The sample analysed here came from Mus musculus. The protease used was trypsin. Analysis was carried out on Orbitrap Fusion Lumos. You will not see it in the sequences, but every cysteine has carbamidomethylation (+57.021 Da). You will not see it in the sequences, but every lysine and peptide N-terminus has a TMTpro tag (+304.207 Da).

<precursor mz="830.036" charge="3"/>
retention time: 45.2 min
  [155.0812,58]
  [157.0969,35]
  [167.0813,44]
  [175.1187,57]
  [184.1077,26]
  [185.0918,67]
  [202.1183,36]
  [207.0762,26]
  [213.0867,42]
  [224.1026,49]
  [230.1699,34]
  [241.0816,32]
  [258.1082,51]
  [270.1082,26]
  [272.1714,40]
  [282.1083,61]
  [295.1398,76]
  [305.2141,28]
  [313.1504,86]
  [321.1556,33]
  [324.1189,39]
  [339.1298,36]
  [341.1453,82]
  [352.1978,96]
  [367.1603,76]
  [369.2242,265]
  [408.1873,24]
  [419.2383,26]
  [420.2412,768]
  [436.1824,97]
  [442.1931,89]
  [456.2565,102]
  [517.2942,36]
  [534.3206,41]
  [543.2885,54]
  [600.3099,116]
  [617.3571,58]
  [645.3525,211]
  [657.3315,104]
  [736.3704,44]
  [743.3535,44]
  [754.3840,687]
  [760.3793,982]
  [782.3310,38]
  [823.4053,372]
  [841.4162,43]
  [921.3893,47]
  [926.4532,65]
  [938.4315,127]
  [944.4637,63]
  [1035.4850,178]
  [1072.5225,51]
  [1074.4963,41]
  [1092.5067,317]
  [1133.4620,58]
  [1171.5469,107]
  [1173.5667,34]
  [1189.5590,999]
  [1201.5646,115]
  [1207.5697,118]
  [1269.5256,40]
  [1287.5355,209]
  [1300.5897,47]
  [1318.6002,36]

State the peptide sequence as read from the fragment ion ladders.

The precursor is at m/z 830.036, its charge is 3+, and its neutral mass is 2487.086 Da.

y ions, from the C-terminus, starting at water plus a proton (19.018):
y1 175.1187: +156.1009 = R
y2 272.1714: +97.0527 = P
y3 369.2242: +97.0528 = P
y4 456.2565: +87.0323 = S
y5 543.2885: +87.0320 = S
y6 600.3099: +57.0214 = G
y7 657.3315: +57.0216 = G
y8 754.3840: +97.0525 = P
y9 921.3893: +167.0053 = S(+79.97)
y11 1133.4620: +212.0727 = perhaps D + P (order unknown)
y13 1287.5355: +154.0735 = perhaps G + P (order unknown)
Delta (MH+ - last y): 1200.56 = a stretch that the mass alone does not identify

In the b series, reading runs from the N-terminus and begins at a proton (1.007):
b1 420.2412: +419.2339 = D with the terminal +304.21
b2 517.2942: +97.0530 = P
b3 645.3525: +128.0583 = Q
b4 760.3793: +115.0268 = D
b6 944.4637: +184.0844 = perhaps P + S (order unknown)
b7 1072.5225: +128.0588 = Q
b8 1201.5646: +129.0421 = E

Sequence with mass gaps: DPQD{184.0844}QE{154.0735}{212.0727}S(ph)PGGSSPPR.

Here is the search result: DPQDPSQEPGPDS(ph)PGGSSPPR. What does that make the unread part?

PS accounts for the 184.0844 gap (calc. 184.085).
PG accounts for the 154.0735 gap (calc. 154.074).
PD accounts for the 212.0727 gap (calc. 212.080).
Calculated mass 2487.088 Da; observed 2487.086 Da.

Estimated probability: 99%
Interpreted peaks: [(155.0812, "internal PG"), (157.0969, "internal PS-CO"), (167.0813, "internal PS-H2O"), (175.1187, "y1"), (185.0918, "internal PS"), (213.0867, "internal DP"), (258.1082, "internal QE"), (270.1082, "internal GPD"), (272.1714, "y2"), (295.1398, "internal PSQ-H2O"), (305.2141, "whole tag"), (313.1504, "internal PSQ"), (341.1453, "internal PQD"), (352.1978, "y3-NH3"), (367.1603, "internal PGPD"), (369.2242, "y3"), (420.2412, "b1"), (442.1931, "internal PSQE"), (456.2565, "y4"), (517.2942, "b2"), (543.2885, "y5"), (600.3099, "y6"), (617.3571, "a3"), (645.3525, "b3"), (657.3315, "y7"), (736.3704, "y8-H2O"), (743.3535, "b4-NH3"), (754.3840, "y8"), (760.3793, "b4"), (823.4053, "y9-H3PO4"), (921.3893, "y9"), (926.4532, "b6-H2O"), (938.4315, "y10-H3PO4"), (944.4637, "b6"), (1035.4850, "y11-H3PO4"), (1072.5225, "b7"), (1092.5067, "y12-H3PO4"), (1133.4620, "y11"), (1173.5667, "a8"), (1189.5590, "y13-H3PO4"), (1201.5646, "b8"), (1269.5256, "y13-H2O"), (1287.5355, "y13"), (1318.6002, "y14-H3PO4")]